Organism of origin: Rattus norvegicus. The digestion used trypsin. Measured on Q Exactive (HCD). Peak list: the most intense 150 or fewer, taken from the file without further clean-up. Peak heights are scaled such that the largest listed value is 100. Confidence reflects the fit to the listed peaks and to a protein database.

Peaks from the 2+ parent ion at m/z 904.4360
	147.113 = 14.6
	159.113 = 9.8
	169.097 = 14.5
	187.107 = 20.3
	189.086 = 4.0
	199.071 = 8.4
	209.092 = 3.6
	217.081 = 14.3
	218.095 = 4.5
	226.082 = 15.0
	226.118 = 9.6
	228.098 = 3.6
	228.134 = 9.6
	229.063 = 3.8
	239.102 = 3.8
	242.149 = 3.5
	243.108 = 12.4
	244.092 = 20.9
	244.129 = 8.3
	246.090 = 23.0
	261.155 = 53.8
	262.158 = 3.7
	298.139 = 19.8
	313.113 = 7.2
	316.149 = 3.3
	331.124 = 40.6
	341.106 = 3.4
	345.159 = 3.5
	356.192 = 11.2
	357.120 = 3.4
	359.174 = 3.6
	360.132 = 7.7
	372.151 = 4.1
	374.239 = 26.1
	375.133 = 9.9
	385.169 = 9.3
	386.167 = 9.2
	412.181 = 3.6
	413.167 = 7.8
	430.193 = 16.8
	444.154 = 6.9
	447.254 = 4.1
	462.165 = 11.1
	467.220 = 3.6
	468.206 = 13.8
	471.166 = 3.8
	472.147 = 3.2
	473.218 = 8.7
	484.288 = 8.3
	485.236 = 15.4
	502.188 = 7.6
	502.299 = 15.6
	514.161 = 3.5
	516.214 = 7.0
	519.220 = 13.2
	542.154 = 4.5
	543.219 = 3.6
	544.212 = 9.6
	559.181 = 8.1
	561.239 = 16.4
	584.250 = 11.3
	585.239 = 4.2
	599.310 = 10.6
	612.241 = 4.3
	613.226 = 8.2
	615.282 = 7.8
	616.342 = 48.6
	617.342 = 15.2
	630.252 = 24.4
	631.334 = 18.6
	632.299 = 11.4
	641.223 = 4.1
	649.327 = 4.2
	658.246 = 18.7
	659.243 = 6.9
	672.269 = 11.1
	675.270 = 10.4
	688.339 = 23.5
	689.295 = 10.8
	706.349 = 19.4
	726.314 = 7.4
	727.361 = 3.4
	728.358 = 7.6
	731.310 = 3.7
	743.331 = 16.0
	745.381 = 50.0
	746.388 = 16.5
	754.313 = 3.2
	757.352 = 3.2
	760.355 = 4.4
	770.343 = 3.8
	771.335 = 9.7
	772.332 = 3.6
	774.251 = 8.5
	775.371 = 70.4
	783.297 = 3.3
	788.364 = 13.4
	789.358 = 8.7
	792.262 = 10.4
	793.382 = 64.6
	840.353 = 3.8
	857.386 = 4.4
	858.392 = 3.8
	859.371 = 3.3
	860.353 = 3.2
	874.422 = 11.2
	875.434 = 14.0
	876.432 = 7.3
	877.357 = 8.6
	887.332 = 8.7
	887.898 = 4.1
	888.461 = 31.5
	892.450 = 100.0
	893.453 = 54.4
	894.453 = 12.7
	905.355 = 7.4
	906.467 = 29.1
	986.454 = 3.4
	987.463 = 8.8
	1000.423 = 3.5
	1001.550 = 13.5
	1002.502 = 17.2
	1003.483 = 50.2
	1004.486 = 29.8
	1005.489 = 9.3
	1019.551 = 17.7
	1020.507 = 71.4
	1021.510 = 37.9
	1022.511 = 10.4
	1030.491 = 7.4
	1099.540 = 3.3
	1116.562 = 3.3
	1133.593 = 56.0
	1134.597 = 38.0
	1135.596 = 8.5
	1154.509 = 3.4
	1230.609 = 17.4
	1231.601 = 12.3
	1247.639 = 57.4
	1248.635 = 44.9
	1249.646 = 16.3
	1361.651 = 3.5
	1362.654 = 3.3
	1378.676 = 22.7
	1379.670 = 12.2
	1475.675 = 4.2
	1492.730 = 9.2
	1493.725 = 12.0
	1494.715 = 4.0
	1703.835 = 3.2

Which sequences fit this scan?
* VSENMNLQFENQLNK (99%)

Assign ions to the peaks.
y(1)	147.113
y(2)	261.155
y(3)	374.239
y(4)	502.299
y(5)	616.342
y(6)	745.381
y(7)	892.450
y(8)	1020.507
y(9)	1133.593
y(10)	1247.639
y(11)	1378.676
y(12)	1492.730
b(2)	187.107
b(3)	316.149
b(4)	430.193
b(5)	561.239
b(6)	675.270
b(7)	788.364
y(2)-NH3	244.129
y(4)-H2O	484.288
y(5)-NH3	599.310
y(6)-NH3	728.358
y(7)-NH3	875.434
y(8)-H2O	1002.502
y(8)-NH3	1003.483
y(9)-NH3	1116.562
y(10)-NH3	1230.609
y(11)-NH3	1361.651
b(2)-H2O	169.097
b(3)-H2O	298.139
b(4)-H2O	412.181
b(4)-NH3	413.167
b(5)-H2O	543.219
b(5)-NH3	544.212
b(6)-NH3	658.246
b(7)-H2O	770.343
b(7)-NH3	771.335
a(2)	159.113
int(SE-CO)	189.086
int(SE-H2O)	199.071
int(SE)	217.081
int(NM-CO)	218.095
int(EN-H2O)	226.082
int(NL)	228.134
int(LQ)	242.149
int(NQ)	243.108
int(EN)	244.092
int(NM)	246.090
int(SEN-H2O)	313.113
int(SEN)	331.124
int(NLQ)	356.192
int(ENM-H2O)	357.120
int(MNL)	359.174
int(NMN)	360.132
int(ENQ)	372.151
int(ENM)	375.133
int(SENM)	462.165
int(NMNL)	473.218
int(ENQL)	485.236
int(QFEN)	519.220
y(2) isotope	262.158
y(5) isotope	617.342
y(6) isotope	746.388
b(7)-NH3 isotope	772.332
y(7)-NH3 isotope	876.432
y(7) isotope	893.453
y(7) 2nd isotope	894.453
y(8)-NH3 isotope	1004.486
y(8)-NH3 2nd isotope	1005.489
y(8) isotope	1021.510
y(8) 2nd isotope	1022.511
y(9) isotope	1134.597
y(9) 2nd isotope	1135.596
y(10) isotope	1248.635
y(10) 2nd isotope	1249.646
y(11)-NH3 isotope	1362.654
y(11) isotope	1379.670
y(12) isotope	1493.725

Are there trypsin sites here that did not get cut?
None.

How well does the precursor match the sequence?
The deviation from the calculated m/z of 904.4358 is +0.2 ppm.

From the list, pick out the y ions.
y1, y2, y3, y4, y5, y6, y7, y8, y9, y10, y11 and y12.

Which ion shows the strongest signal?
At m/z 892.450 the ion is y(7), which denotes the last 7 residues (FENQLNK), charge 1+.